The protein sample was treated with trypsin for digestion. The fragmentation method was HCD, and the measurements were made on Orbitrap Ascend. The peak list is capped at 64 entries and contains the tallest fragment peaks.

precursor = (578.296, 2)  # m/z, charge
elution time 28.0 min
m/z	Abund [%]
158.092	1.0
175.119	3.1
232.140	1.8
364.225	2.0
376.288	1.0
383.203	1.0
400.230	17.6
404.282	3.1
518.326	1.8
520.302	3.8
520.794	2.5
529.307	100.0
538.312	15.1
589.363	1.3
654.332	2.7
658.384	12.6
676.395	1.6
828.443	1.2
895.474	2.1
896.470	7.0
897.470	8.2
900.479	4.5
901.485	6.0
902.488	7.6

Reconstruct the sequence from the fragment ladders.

Precursor (2+) at m/z 578.296: neutral mass 1154.577 Da.

y series | from C-terminus | start H2O + H+ (19.018):
y1 175.119: +156.101 = R
y2 232.140: +57.021 = G
y4 400.230: +168.090 = possibly A + P
Whole peptide (MH+) minus the last y ion: 755.35 = residues left unassigned

b series, read from the N-terminus, starting from a proton (1.007):
b1 404.282: +403.275 = V with the terminal +304.21
b2 518.326: +114.044 = N
b3 589.363: +71.037 = A

b 589.363 plus y 400.230 differs from the neutral mass plus two protons by 167.00 = S(+79.97)

The steps fix (+304.21)-VNAS(+79.97)<168.090>GR, where a mass stands for residues that they leave open.

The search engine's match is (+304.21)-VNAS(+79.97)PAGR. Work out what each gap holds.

168.090 = PA (calculated 168.090)
The peptide's calculated mass is 1154.577 Da.

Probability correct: 99%
What each peak is: y1-NH3 (158.09), y1 (175.12), y2 (232.14), a1 (376.29), y4-NH3 (383.20), y4 (400.23), b1 (404.28), b2 (518.33), precursor-H3PO4²⁺ (529.31), b3 (589.36), y7-H3PO4 (654.33), b4-H3PO4 (658.38)